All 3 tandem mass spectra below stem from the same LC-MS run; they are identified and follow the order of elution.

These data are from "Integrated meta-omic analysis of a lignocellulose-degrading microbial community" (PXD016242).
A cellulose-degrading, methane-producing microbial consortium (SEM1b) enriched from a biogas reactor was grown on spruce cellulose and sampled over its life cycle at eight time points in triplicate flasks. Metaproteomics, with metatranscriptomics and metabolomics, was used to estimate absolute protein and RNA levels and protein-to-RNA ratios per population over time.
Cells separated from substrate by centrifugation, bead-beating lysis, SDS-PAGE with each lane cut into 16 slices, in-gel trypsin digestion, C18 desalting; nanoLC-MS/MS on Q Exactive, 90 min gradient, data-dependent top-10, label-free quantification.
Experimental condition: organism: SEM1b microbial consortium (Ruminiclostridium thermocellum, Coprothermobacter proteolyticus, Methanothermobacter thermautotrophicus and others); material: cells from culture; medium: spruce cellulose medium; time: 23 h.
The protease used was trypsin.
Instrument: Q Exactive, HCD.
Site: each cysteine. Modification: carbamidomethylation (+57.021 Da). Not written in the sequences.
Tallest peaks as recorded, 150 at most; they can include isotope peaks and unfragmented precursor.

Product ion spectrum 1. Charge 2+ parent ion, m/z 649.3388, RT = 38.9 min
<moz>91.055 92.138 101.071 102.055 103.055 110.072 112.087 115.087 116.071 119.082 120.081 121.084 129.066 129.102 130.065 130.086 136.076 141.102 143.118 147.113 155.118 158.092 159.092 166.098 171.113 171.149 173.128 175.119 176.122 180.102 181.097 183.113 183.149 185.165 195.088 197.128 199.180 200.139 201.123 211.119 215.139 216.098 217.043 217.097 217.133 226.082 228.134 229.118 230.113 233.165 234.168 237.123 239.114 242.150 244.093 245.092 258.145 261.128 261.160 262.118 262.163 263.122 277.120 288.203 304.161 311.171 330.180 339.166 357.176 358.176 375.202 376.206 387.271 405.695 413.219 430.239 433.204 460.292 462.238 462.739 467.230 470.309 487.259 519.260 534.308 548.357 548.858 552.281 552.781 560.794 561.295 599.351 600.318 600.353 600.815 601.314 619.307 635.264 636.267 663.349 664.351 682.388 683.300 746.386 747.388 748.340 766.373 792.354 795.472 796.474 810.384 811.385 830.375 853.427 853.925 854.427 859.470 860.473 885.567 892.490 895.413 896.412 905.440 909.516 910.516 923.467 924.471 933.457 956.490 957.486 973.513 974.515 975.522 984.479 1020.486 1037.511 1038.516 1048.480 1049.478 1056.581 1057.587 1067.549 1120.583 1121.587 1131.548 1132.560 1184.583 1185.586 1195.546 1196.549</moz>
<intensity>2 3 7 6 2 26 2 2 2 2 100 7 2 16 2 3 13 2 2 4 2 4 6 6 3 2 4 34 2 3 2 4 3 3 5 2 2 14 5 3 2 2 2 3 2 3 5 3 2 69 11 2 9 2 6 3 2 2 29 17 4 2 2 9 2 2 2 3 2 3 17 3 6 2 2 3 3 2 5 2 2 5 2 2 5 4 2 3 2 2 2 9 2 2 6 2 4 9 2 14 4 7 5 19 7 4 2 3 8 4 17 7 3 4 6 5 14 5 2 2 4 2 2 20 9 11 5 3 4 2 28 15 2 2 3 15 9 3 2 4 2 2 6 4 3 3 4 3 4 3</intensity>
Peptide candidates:
- IFNLM[Oxidation]EM[Oxidation]VIR (99%)
Precursor error: +4.6 ppm
From protein: F420-non-reducing hydrogenase subunit A (mvhA, Q50783)
Organism: Methanothermobacter thermautotrophicus
Identified fragments:
* 120.081 = imm(F)
* 233.165 = a2
* 175.119 = y1
* 261.160 = b2
* 973.513 = y8-CH4SO
* 746.386 = y6-CH4SO
* 375.202 = b3
* 262.118 = internal FN
* 810.384 = y6
* 974.515 = y8-CH4SO isotope
* 1037.511 = y8
* 200.139 = internal NL-CO
* 859.470 = y7-CH4SO
* 663.349 = y5
* 923.467 = y7
* 234.168 = a2 isotope
* 288.203 = y2
* 599.351 = y5-CH4SO
* 1038.516 = y8 isotope
* 121.084 = imm(F) isotope
* 747.388 = y6-CH4SO isotope
* 811.385 = y6 isotope
* 1120.583 = y9-CH4SO
* 102.055 = imm(E)
* 387.271 = y3
* 860.473 = y7-CH4SO isotope
* 924.471 = y7 isotope
* 228.134 = internal NL
* 534.308 = y4
* 470.309 = y4-CH4SO
* 462.238 = y7++
* 262.163 = b2 isotope
* 1121.587 = y9-CH4SO isotope
* 1184.583 = y9
* 664.351 = y5 isotope
* 158.092 = y1-NH3
* 1185.586 = y9 isotope
* 376.206 = b3 isotope
* 430.239 = y7-CH4SO++
* 1020.486 = y8-NH3
* 358.176 = b3-NH3
* 487.259 = y8-CH4SO++
* 112.087 = imm(R-NH3)
* 261.128 = internal LM[Oxidation]
* 975.522 = y8-CH4SO 2nd isotope
* 263.122 = internal FN isotope
* 176.122 = y1 isotope
* 600.353 = y5-CH4SO isotope
* 405.695 = y6++
* 462.739 = y7++ isotope
* 519.260 = y8++

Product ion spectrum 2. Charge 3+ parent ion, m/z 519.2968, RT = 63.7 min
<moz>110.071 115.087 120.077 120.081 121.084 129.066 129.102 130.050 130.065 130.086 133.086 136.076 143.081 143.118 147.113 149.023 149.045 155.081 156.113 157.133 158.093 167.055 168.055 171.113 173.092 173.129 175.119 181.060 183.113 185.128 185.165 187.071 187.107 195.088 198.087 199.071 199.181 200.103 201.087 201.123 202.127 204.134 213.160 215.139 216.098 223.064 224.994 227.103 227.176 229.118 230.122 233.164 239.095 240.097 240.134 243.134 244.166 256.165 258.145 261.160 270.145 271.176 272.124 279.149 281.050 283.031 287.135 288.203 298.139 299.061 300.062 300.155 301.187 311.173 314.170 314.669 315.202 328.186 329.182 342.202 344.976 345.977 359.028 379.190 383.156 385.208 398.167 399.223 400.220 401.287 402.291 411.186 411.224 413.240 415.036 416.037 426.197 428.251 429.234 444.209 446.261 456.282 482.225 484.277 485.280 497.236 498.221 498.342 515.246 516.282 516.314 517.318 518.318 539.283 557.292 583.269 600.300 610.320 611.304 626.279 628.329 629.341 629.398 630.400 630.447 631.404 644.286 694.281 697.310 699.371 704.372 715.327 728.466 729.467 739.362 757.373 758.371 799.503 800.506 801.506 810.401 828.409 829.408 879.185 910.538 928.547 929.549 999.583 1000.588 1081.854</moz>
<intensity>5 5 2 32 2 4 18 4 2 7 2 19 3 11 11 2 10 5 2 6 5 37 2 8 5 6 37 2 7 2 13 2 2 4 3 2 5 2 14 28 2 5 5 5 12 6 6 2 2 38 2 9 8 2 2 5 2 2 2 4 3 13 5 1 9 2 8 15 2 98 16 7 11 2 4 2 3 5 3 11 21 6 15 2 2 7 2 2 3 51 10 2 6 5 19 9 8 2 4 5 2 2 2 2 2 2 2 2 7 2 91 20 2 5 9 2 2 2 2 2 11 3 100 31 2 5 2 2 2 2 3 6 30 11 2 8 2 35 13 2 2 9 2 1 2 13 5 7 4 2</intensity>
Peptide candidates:
- IDLSQAEAVIDIIR (99%)
Precursor error: +4.4 ppm
From protein: tRNA modification GTPase MnmE (mnmE, F4LV87)
Organism: Tepidanaerobacter acetatoxydans
Identified fragments:
* 629.398 = y5
* 516.314 = y4
* 401.287 = y3
* 229.118 = b2
* 175.119 = y1
* 799.503 = y7
* 630.400 = y5 isotope
* 728.466 = y6
* 201.123 = a2
* 517.318 = y4 isotope
* 288.203 = y2
* 201.087 = internal AE
* 271.176 = y2-NH3
* 185.165 = internal VI-CO
* 800.506 = y7 isotope
* 928.547 = y8
* 216.098 = internal SQ
* 143.118 = internal AV-CO
* 729.467 = y6 isotope
* 342.202 = b3
* 628.329 = b6
* 402.291 = y3 isotope
* 557.292 = b5
* 828.409 = b8
* 171.113 = internal AV
* 757.373 = b7
* 287.135 = internal SQA
* 300.155 = internal EAV
* 999.583 = y9
* 411.224 = b4-H2O
* 328.186 = internal VID
* 413.240 = internal EAVI
* 631.404 = y5 2nd isotope
* 929.549 = y8 isotope
* 173.092 = internal AE-CO
* 444.209 = internal DLSQ
* 213.160 = internal VI
* 158.093 = y1-NH3
* 199.181 = internal II-CO
* 539.283 = b5-H2O
* 272.124 = internal AEA
* 1000.588 = y9 isotope
* 429.234 = b4
* 198.087 = internal SQ-H2O
* 315.202 = y5++
* 400.220 = internal LSQA
* 329.182 = internal LSQ
* 829.408 = b8 isotope
* 801.506 = y7 2nd isotope
* 518.318 = y4 2nd isotope
* 610.320 = b6-H2O
* 758.371 = b7 isotope
* 202.127 = a2 isotope
* 810.401 = b8-H2O
* 739.362 = b7-H2O
* 230.122 = b2 isotope
* 611.304 = b6-NH3
* 227.176 = internal II
* 200.103 = internal QA
* 311.173 = internal LSQ-H2O
* 910.538 = y8-H2O
* 399.223 = internal AVID

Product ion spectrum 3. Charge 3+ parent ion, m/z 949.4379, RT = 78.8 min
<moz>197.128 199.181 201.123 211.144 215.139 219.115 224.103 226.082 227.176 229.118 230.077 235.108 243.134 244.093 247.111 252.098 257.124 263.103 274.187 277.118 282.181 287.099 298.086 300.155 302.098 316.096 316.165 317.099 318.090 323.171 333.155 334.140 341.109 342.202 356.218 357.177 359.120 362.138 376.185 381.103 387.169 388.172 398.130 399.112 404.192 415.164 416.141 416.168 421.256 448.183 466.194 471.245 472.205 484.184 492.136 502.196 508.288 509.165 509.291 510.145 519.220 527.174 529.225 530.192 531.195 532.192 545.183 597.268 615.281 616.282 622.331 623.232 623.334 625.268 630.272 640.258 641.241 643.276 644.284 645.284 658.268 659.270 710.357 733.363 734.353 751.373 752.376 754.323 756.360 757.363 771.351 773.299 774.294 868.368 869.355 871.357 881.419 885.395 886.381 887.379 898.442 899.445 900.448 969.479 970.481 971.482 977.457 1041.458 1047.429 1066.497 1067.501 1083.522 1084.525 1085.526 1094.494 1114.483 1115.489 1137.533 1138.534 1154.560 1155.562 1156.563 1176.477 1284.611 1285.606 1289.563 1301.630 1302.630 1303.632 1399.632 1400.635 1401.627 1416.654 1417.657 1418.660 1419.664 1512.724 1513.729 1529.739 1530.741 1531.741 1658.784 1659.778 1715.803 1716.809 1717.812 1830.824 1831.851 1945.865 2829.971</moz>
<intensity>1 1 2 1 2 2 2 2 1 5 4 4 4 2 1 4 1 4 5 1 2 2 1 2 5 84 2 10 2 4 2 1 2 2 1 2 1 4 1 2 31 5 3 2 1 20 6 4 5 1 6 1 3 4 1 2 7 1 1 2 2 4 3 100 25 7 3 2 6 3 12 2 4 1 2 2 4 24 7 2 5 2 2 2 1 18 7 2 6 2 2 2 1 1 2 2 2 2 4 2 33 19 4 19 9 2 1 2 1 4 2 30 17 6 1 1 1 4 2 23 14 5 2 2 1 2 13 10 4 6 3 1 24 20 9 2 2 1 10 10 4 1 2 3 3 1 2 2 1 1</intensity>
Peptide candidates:
- QGM[Oxidation]VDILENDGEIDFANAFENSFVR (99%)
Precursor error: +1.9 ppm
From protein: 4-hydroxy-3-methylbut-2-enyl diphosphate reductase (ispH, A3DDC0)
Organism: Acetivibrio thermocellus
Identified fragments:
* 530.192 = b5-NH3
* 316.096 = b3-NH3
* 898.442 = y7
* 1083.522 = y9
* 531.195 = b5-NH3 isotope
* 643.276 = b6-NH3
* 1416.654 = y12
* 1154.560 = y10
* 1417.657 = y12 isotope
* 415.164 = b4-NH3
* 899.445 = y7 isotope
* 969.479 = y8
* 751.373 = y6
* 1084.525 = y9 isotope
* 1155.562 = y10 isotope
* 1301.630 = y11
* 622.331 = y5
* 1529.739 = y13
* 1530.741 = y13 isotope
* 1302.630 = y11 isotope
* 317.099 = b3-NH3 isotope
* 970.481 = y8 isotope
* 1418.660 = y12 2nd isotope
* 752.376 = y6 isotope
* 644.284 = b6-NH3 isotope
* 508.288 = y4
* 1085.526 = y9 2nd isotope
* 756.360 = b7-NH3
* 1399.632 = y12-NH3
* 416.141 = internal ENDG
* 302.098 = internal DGE
* 229.118 = internal DI
* 274.187 = y2
* 421.256 = y3
* 1156.563 = y10 2nd isotope
* 235.108 = internal SF
* 1303.632 = y11 2nd isotope
* 362.138 = internal M[Oxidation]VD
* 243.134 = internal LE
* 623.334 = y5 isotope
* 1137.533 = y10-NH3
* 1531.741 = y13 2nd isotope
* 263.103 = internal DF
* 1066.497 = y9-NH3
* 230.077 = internal ND
* 900.448 = y7 2nd isotope
* 416.168 = b4-NH3 isotope
* 1400.635 = y12-NH3 isotope
* 1716.809 = y15 isotope
* 1715.803 = y15
* 472.205 = internal LEND
* 215.139 = internal LE-CO
* 333.155 = internal FAN
* 341.109 = internal END-H2O
* 201.123 = internal DI-CO
* 971.482 = y8 2nd isotope
* 1284.611 = y11-NH3
* 357.177 = internal LEN
* 757.363 = b7-NH3 isotope
* 1138.534 = y10-NH3 isotope
* 1067.501 = b10-CH4SO
* 300.155 = internal GEI
* 1419.664 = y12 3rd isotope
* 1512.724 = y13-NH3
* 226.082 = internal EN-H2O
* 881.419 = y7-NH3
* 219.115 = internal FA
* 1830.824 = y16
* 1659.778 = y14 isotope
* 287.099 = internal NDG
* 342.202 = internal DIL
* 733.363 = y6-H2O
* 645.284 = b6-NH3 2nd isotope
* 244.093 = internal EN
* 885.395 = b8-NH3
* 334.140 = internal DFA
* 257.124 = internal ANA
* 227.176 = internal IL
* 1513.729 = y13-NH3 isotope
* 471.245 = internal DILE
* 509.291 = y4 isotope
* 448.183 = internal DFAN
* 376.185 = internal IDF
* 1717.812 = y15 2nd isotope
* 1658.784 = y14
* 359.120 = internal END
* 247.111 = internal M[Oxidation]V
* 199.181 = internal IL-CO
* 404.192 = internal FANA
* 356.218 = internal ILE
* 277.118 = internal FE
* 734.353 = y6-NH3
* 1401.627 = y12-NH3 2nd isotope
* 1285.606 = y11-NH3 isotope